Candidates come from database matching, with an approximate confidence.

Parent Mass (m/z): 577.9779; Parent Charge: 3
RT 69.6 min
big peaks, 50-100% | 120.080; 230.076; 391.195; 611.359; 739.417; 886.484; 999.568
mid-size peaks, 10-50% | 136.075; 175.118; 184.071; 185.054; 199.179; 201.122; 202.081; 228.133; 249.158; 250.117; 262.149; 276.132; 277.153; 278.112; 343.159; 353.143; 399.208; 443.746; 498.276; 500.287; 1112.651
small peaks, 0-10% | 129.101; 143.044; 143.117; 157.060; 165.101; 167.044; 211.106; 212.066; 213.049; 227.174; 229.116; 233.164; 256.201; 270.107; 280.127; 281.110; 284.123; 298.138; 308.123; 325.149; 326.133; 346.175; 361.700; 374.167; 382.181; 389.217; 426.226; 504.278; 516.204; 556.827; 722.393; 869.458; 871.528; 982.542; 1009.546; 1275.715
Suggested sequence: NDINYLLFQIVHSR, probability 0.99
Modified residues: none | Formula: C79H122N22O22 | Calculated mass: 1730.9104 Da | Intensity explained: 83% | Bonds covered: 12 of 13 | Protein: glycine--tRNA ligase (PTTT1_LOCUS54083, A0A8J9SY75) | Taxon: Phaeodactylum tricornutum | Observed mass: 1730.912 Da | Residues the ladder does not order: N1-D2
Annotation:
120.080: imm(F)
136.075: imm(Y)
175.118: y1
199.179: LL-CO internal
201.122: DI-CO internal
202.081: a2
212.066: b2-H2O
213.049: b2-NH3
227.174: LL internal
228.133: IN internal
229.116: DI internal
230.076: b2
249.158: YL-CO internal
250.117: NY-CO internal
262.149: y2
276.132: FQ internal
277.153: YL internal
278.112: NY internal
325.149: b3-H2O
326.133: b3-NH3
343.159: b3
361.700: y6-NH3^2
382.181: y3-NH3
389.217: LFQ internal
391.195: INY internal
399.208: y3
443.746: y7^2
498.276: y4
500.287: y8^2
504.278: INYL internal
556.827: y9^2
611.359: y5
722.393: y6-NH3
739.417: y6
869.458: y7-NH3
886.484: y7
982.542: y8-NH3
999.568: y8
1112.651: y9
1275.715: y10

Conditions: Organism(s): Phaeodactylum tricornutum. The protease used was trypsin. Instrument = Q Exactive Plus.